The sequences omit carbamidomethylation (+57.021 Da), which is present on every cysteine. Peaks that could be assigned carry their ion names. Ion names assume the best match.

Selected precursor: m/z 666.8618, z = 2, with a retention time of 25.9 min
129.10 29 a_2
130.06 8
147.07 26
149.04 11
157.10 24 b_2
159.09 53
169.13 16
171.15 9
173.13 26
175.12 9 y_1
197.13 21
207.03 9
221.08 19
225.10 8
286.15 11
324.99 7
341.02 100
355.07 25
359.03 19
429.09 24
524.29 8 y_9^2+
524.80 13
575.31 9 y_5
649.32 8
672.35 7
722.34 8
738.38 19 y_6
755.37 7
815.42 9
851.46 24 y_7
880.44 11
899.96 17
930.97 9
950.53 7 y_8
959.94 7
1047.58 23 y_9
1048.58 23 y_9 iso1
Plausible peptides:
  GVEPVLYEGLTR - high
Mods: none
Molecular formula: C60H97N15O19
Precursor mass error: +0.4 ppm
Explained intensity: 27%

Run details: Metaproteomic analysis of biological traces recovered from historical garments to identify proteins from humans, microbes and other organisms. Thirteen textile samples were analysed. Sample conditions: material: biological traces on historical clothing; extract: SDS-PAGE single band, trypsin digest. The protease used was trypsin. MS instrument: Orbitrap Astral.